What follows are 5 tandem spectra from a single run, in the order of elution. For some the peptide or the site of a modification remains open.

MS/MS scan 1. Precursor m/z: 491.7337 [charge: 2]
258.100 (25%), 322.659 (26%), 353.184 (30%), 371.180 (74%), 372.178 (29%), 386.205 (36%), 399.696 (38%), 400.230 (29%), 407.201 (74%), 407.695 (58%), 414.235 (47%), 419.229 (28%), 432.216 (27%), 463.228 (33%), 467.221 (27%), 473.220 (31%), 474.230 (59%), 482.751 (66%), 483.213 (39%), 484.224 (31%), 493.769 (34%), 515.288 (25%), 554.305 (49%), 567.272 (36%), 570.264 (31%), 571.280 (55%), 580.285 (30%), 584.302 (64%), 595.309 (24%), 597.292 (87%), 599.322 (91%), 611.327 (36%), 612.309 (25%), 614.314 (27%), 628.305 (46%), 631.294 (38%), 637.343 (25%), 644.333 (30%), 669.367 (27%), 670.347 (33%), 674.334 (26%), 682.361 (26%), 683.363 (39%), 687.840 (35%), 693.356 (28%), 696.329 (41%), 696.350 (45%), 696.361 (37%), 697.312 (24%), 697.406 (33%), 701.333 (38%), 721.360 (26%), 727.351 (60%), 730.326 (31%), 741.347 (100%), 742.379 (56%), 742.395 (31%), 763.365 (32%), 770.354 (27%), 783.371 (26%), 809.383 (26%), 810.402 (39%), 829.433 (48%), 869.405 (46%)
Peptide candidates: no peptide assigned

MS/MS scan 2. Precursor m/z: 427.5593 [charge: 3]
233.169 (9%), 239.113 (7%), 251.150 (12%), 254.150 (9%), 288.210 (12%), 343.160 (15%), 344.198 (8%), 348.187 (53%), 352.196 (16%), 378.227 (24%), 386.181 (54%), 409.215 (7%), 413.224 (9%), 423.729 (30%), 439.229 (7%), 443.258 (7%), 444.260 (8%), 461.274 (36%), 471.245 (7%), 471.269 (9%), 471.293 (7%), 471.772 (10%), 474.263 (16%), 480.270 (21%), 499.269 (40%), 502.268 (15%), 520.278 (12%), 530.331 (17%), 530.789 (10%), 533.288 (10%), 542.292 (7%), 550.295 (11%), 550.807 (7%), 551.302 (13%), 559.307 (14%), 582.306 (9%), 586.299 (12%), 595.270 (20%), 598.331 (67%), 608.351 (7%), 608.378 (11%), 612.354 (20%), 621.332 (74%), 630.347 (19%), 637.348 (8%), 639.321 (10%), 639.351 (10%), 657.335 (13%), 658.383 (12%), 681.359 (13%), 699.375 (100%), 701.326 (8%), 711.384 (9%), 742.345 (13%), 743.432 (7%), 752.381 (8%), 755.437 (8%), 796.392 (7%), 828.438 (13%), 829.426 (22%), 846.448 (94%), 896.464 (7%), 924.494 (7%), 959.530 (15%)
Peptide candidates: no reliable match

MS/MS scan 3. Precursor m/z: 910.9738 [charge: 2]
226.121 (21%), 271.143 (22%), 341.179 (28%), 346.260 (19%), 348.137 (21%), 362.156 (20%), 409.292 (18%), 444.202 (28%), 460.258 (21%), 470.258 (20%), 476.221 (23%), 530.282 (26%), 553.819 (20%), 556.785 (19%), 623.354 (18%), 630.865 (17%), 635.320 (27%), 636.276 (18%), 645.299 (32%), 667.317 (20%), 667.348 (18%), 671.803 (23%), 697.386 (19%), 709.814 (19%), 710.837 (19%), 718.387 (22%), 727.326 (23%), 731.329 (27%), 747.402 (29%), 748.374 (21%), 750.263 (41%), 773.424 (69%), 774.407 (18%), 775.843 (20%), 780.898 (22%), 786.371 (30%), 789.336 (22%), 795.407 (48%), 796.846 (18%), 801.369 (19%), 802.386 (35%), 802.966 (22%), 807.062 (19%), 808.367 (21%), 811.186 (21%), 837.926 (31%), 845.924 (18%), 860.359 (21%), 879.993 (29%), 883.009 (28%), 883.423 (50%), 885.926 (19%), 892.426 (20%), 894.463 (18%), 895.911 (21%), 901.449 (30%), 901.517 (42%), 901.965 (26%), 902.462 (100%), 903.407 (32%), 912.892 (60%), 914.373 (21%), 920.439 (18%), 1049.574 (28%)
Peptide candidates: none found

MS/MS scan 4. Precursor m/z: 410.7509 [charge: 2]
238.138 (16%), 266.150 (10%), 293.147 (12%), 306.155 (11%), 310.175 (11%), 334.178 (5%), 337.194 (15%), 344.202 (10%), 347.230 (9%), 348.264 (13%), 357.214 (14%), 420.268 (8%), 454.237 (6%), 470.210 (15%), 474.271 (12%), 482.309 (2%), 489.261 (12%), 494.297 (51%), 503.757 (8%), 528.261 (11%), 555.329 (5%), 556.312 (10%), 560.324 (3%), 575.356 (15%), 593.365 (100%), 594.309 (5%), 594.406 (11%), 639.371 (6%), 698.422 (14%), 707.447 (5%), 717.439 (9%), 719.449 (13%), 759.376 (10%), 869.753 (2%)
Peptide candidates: not identified

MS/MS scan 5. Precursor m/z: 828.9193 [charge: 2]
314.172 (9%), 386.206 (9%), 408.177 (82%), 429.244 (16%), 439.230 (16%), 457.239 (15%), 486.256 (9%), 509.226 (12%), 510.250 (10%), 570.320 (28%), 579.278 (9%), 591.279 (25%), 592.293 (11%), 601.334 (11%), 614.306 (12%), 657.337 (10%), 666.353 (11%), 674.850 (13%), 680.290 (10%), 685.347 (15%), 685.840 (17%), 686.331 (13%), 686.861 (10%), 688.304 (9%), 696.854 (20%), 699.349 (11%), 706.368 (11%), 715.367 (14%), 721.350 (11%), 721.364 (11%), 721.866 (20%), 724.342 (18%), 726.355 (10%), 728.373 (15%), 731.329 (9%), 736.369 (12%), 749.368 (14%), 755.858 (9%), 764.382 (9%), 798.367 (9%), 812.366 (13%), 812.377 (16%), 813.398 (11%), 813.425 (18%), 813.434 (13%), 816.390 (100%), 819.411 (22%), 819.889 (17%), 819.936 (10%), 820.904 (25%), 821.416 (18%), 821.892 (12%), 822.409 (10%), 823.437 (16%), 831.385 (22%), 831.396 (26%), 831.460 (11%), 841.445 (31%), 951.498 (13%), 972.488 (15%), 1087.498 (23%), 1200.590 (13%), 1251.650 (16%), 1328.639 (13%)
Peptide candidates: no reliable match

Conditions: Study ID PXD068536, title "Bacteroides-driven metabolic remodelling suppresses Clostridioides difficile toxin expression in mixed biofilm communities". Sample origin: Phocaeicola dorei CL02T00C15. Sample details: strain: CL02T00C15; medium: SAB+ broth. Enzymatic digestion was performed using trypsin. Mass spectrometer used: timsTOF Pro.